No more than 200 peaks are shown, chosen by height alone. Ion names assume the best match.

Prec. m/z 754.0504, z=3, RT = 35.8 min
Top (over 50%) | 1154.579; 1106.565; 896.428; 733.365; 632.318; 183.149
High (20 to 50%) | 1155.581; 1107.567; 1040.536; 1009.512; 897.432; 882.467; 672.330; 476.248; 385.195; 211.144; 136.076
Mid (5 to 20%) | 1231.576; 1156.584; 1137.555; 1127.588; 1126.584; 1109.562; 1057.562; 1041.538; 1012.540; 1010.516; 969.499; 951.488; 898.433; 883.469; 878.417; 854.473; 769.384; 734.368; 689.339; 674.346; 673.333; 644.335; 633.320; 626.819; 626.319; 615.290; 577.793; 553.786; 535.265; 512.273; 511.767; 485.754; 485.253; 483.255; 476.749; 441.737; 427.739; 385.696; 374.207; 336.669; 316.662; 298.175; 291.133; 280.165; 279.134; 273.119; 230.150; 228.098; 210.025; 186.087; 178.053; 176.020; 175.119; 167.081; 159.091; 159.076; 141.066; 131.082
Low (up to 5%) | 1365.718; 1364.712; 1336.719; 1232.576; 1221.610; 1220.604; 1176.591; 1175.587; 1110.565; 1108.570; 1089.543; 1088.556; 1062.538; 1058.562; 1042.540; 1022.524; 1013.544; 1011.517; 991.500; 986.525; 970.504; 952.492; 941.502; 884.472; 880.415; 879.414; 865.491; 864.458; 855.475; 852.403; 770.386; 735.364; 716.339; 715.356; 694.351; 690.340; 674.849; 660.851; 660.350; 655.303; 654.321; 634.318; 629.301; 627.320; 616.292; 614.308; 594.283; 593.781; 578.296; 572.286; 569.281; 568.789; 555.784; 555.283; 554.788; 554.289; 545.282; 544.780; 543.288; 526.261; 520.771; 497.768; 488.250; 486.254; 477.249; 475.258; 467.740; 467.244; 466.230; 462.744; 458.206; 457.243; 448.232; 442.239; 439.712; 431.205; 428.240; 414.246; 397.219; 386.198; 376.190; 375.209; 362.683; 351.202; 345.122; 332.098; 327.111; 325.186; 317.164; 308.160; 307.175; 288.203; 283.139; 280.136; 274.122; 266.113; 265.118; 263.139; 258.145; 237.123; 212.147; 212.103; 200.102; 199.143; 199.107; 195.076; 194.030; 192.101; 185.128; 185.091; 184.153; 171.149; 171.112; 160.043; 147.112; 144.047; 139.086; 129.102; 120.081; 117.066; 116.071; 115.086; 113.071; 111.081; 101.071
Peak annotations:
* 175.119 = y1 +R
* 288.203 = y2 +L
* 448.232 = y3 +C(cam)
* 535.265 = y4 +S
* 632.318 = y5 +P
* 316.662 = y5++
* 733.365 = y6 +T
* 896.428 = y7 +Y
* 1009.512 = y8 +L
* 1106.565 = y9 +P
* 553.786 = y9++
* 1220.604 = y10 +N
* 258.145 = b2 +(cam)-SI
* 414.246 = b3 +R
* 543.288 = b4 +E
* 672.330 = b5 +E
* 336.669 = b5++
* 769.384 = b6 +P
* 385.195 = b6++
* 882.467 = b7 +L
* 441.737 = b7++
* 969.499 = b8 +S
* 485.253 = b8++
* 1040.536 = b9 +A
* 520.771 = b9++
* 1154.579 = b10 +N
* 577.793 = b10++
* 626.319 = b11++ +P
* 1364.712 = b12 +L
* 431.205 = y3-NH3
* 614.308 = y5-H2O
* 615.290 = y5-NH3
* 715.356 = y6-H2O
* 716.339 = y6-NH3
* 878.417 = y7-H2O
* 439.712 = y7-H2O++
* 991.500 = y8-H2O
* 1088.556 = y9-H2O
* 1089.543 = y9-NH3
* 544.780 = y9-H2O++
* 397.219 = b3-NH3
* 526.261 = b4-NH3
* 654.321 = b5-H2O
* 655.303 = b5-NH3
* 376.190 = b6-H2O++
* 864.458 = b7-H2O
* 951.488 = b8-H2O
* 476.248 = b8-H2O++
* 1022.524 = b9-H2O
* 511.767 = b9-H2O++
* 1137.555 = b10-NH3
* 568.789 = b10-H2O++
* 569.281 = b10-NH3++
* 674.346 = b12-NH3++
* 117.066 = a1
* 230.150 = a2
* 644.335 = a5
* 854.473 = a7
* 941.502 = a8
* 1012.540 = a9
* 1126.584 = a10
* 1336.719 = a12
* 131.082 = int. SA-CO
* 141.066 = int. SA-H2O
* 159.076 = int. SA
* 167.081 = int. PS-H2O
* 171.112 = int. TP-CO
* 183.149 = int. PL-CO
* 185.091 = int. PS
* 186.087 = int. AN
* 199.107 = int. TP
* 211.144 = int. PL
* 212.103 = int. NP
* 237.123 = int. YT-CO
* 265.118 = int. YT
* 273.119 = int. SAN
* 274.122 = int. C(cam)L
* 280.165 = int. PLS-H2O
* 283.139 = int. ANP
* 298.175 = int. PLS
* 325.186 = int. NPL
* 327.111 = int. PSC(cam)-H2O
* 345.122 = int. PSC(cam)
* 374.207 = int. PLY
* 458.206 = int. PSC(cam)L
* 475.258 = int. PLYT
* 483.255 = int. PLSAN
* 488.250 = int. NPLY
* 136.076 = immonium Y
* 184.153 = int. PL-CO isotope
* 212.147 = int. PL isotope
* 317.164 = y5++ isotope
* 375.209 = int. PLY isotope
* 385.696 = b6++ isotope
* 386.198 = b6++ 2nd isotope
* 442.239 = b7++ isotope
* 476.749 = b8-H2O++ isotope
* 477.249 = b8-H2O++ 2nd isotope
* 485.754 = b8++ isotope
* 486.254 = b8++ 2nd isotope
* 512.273 = b9-H2O++ isotope
* 545.282 = y9-H2O++ isotope
* 554.289 = y9++ isotope
* 554.788 = y9++ 2nd isotope
* 578.296 = b10++ isotope
* 616.292 = y5-NH3 isotope
* 626.819 = b11++ isotope
* 627.320 = b11++ 2nd isotope
* 633.320 = y5 isotope
* 634.318 = y5 2nd isotope
* 673.333 = b5 isotope
* 674.849 = b12-NH3++ isotope
* 734.368 = y6 isotope
* 770.386 = b6 isotope
* 855.475 = a7 isotope
* 879.414 = y7-H2O isotope
* 880.415 = y7-H2O 2nd isotope
* 883.469 = b7 isotope
* 884.472 = b7 2nd isotope
* 897.432 = y7 isotope
* 898.433 = y7 2nd isotope
* 952.492 = b8-H2O isotope
* 970.504 = b8 isotope
* 1010.516 = y8 isotope
* 1011.517 = y8 2nd isotope
* 1013.544 = a9 isotope
* 1041.538 = b9 isotope
* 1042.540 = b9 2nd isotope
* 1107.567 = y9 isotope
* 1108.570 = y9 2nd isotope
* 1127.588 = a10 isotope
* 1155.581 = b10 isotope
* 1156.584 = b10 2nd isotope
* 1221.610 = y10 isotope
* 1365.718 = b12 isotope
Best hit: (cam)-SIREEPLSANPLYTPSC(cam)LR (0.65); alternatively something unlisted (0.35)

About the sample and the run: Material from Macrostomum lignano was analysed. The sample: strain: DV1; material: adhesive footprints. Protein cleavage by trypsin. Note that the data were acquired on Q Exactive with HCD fragmentation.